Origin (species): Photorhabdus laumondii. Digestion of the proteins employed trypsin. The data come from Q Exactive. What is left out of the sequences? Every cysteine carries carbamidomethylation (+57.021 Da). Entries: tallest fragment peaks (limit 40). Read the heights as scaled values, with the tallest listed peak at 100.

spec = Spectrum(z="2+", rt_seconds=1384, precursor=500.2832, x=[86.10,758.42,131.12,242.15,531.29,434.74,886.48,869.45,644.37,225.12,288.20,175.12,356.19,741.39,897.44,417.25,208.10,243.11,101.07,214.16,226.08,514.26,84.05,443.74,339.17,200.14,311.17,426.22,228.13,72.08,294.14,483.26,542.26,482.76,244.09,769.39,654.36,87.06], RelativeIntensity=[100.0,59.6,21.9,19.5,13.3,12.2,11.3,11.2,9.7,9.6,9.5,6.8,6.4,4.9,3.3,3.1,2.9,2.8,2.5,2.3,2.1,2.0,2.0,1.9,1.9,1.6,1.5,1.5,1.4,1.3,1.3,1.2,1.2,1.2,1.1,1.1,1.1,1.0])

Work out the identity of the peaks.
{"84.05": "imm(E-H2O)", "86.10": "imm(L/I)", "87.06": "imm(N)", "101.07": "imm(Q)", "175.12": "y1", "200.14": "int. NI-CO", "214.16": "a2", "225.12": "b2-NH3", "226.08": "int. NE-H2O", "228.13": "int. NI", "242.15": "b2", "243.11": "int. QN", "244.09": "int. NE", "288.20": "y2", "339.17": "b3-NH3", "356.19": "b3", "417.25": "y3", "434.74": "y7-H2O(2+)", "443.74": "y7(2+)", "514.26": "y4-NH3", "531.29": "y4", "644.37": "y5", "741.39": "y6-NH3", "758.42": "y6", "869.45": "y7-NH3", "886.48": "y7"}

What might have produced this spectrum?
IQNINELR
Chance of being right: 0.99

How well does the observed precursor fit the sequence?
The mass error is +1.0 ppm, as the calculated m/z is 500.2827.

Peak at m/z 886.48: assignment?
You are looking at y7 at m/z 886.48, which corresponds to the last 7 residues (QNINELR), charge 1+.